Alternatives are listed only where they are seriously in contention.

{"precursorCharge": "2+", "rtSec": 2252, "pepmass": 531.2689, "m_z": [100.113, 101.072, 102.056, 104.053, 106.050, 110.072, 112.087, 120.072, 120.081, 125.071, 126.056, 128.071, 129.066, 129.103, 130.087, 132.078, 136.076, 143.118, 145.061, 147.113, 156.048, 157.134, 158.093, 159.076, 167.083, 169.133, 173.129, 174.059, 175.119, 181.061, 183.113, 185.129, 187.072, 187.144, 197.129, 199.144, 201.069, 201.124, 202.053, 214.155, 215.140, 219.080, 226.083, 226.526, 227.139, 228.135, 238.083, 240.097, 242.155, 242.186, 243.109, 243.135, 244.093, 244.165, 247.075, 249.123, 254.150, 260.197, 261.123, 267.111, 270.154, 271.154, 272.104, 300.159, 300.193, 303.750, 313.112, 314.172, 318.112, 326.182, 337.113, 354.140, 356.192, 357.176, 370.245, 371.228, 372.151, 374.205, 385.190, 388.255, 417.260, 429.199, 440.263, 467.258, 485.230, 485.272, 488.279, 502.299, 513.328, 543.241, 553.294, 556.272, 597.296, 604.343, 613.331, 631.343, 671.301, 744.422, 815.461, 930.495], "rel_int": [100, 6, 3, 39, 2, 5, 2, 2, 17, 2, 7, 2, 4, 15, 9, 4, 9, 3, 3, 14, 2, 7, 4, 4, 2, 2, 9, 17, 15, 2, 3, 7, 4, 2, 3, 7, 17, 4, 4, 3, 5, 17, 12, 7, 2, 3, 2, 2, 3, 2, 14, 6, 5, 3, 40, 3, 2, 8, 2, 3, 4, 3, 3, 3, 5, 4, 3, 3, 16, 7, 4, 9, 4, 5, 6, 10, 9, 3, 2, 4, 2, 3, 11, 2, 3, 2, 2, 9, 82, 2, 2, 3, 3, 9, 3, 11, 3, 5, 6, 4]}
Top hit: MDALENQLK - high
Modified residues: none
Monoisotopic mass: 1060.5223 Da
Mass error: +0.9 ppm
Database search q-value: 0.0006
Neutral mass: 1060.523 Da
Residues whose order the peaks leave open: none
Peak assignments: [(101.072, "immonium Q"), (102.056, "immonium E"), (104.053, "immonium M"), (129.103, "y1-H2O"), (130.087, "y1-NH3"), (147.113, "y1"), (219.080, "a2"), (242.186, "y2-H2O"), (247.075, "b2"), (260.197, "y2"), (314.172, "int. ALE"), (318.112, "b3"), (354.140, "int. ENQ-H2O"), (356.192, "int. NQL"), (357.176, "int. LEN"), (370.245, "y3-H2O"), (371.228, "y3-NH3"), (372.151, "int. ENQ"), (388.255, "y3"), (429.199, "int. DALE"), (485.272, "y4-NH3"), (502.299, "y4"), (613.331, "y5-H2O"), (631.343, "y5"), (744.422, "y6"), (815.461, "y7"), (930.495, "y8")]

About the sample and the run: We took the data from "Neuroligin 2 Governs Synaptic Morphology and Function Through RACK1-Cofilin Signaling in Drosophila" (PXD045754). Taxon: Drosophila melanogaster. Recorded for this sample: extract: affinity pull-down. Proteins were subjected to digestion with trypsin. Spectra were recorded on Q Exactive using HCD fragmentation.